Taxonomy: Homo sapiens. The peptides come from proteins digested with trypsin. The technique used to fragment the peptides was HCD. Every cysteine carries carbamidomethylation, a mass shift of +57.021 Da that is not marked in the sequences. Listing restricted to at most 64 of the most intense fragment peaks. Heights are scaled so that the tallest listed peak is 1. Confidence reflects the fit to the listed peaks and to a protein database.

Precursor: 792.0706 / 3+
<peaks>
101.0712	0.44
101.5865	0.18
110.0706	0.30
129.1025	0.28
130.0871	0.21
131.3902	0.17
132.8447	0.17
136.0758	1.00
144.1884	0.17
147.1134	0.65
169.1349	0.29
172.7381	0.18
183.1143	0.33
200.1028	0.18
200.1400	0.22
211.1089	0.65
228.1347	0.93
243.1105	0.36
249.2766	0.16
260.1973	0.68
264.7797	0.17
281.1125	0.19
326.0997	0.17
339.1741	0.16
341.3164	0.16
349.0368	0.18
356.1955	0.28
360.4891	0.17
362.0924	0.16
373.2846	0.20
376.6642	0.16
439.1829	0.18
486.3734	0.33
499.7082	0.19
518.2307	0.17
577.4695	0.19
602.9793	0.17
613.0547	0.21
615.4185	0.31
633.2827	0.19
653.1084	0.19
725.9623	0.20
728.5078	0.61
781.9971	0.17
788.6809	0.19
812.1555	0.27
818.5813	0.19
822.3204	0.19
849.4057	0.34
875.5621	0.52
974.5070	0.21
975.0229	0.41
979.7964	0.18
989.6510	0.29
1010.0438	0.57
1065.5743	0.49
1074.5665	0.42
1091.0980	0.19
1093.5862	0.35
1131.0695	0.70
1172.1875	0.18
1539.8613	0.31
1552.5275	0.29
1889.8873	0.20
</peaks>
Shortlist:
#1 LNQAASHLEEYNEM(ox)LELILK (90%)
Modified residues: oxidation on M14; Chemical formula: C104H168N26O35S; Theoretical neutral mass: 2373.1886 Da; Error: +0.6 ppm; Protein match: Nesprin-1 (SYNE1, Q8NF91); Location: 5522-5541; Measured neutral mass: 2373.190 Da; Order taken from the database: A5-M14
Fragment ions:
147.1134: y1 +K
260.1973: y2 +L
373.2846: y3 +I
486.3734: y4 +L
615.4185: y5 +E
728.5078: y6 +L
974.5070: y16++
1131.0695: y19++ +NQA
228.1347: b2 +LN
356.1955: b3 +Q
129.1025: y1-H2O
130.0871: y1-NH3
211.1089: b2-NH3
339.1741: b3-NH3
200.1400: a2
101.0712: Imm-Q
110.0706: Imm-H
136.0758: Imm-Y